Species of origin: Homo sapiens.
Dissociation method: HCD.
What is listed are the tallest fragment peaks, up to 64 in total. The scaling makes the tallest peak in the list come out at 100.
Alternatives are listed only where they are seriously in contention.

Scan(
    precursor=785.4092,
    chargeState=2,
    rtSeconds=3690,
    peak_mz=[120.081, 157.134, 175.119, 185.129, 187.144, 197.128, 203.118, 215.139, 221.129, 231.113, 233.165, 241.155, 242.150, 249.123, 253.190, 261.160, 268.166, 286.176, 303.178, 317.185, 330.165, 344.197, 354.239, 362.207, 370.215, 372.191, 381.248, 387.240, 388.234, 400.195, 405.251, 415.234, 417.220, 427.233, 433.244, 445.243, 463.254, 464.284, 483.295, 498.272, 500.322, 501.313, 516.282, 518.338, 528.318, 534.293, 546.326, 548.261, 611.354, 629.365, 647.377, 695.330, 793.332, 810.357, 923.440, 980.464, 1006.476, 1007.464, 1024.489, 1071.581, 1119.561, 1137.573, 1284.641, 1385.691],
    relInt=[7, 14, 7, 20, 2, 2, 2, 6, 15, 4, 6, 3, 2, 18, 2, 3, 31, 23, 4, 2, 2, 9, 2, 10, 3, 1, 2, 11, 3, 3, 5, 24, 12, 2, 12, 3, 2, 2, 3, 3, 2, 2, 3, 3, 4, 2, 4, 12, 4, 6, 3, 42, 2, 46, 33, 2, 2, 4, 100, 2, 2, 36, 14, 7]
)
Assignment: ALTFITLDFMNQR (0.99)
PTMs: none
Elemental formula: C71H112N18O20S
Calculated monoisotopic mass: 1568.8021 Da
Intensity explained: 90%
Precursor neutral mass: 1568.804 Da
Order not shown by the fragments: A1-L2
Annotated peaks: Imm-F 120.081 | a2 157.134 | y1 175.119 | b2 185.129 | int. LT-CO 187.144 | int. LT-H2O 197.128 | int. LT 215.139 | int. TF-CO 221.129 | int. TF-H2O 231.113 | int. FI-CO 233.165 | int. TF 249.123 | int. FI 261.160 | b3-H2O 268.166 | b3 286.176 | y2 303.178 | int. TLD 330.165 | int. LTF-H2O 344.197 | int. LTF 362.207 | y3-NH3 400.195 | a4 405.251 | b4-H2O 415.234 | y3 417.220 | b4 433.244 | int. TFIT 463.254 | a5 518.338 | b5-H2O 528.318 | b5 546.326 | y4 548.261 | b6-H2O 629.365 | b6 647.377 | y5 695.330 | y6-NH3 793.332 | y6 810.357 | y7 923.440 | y8-H2O 1006.476 | y8-NH3 1007.464 | y8 1024.489 | y9-H2O 1119.561 | y9 1137.573 | y10 1284.641 | y11 1385.691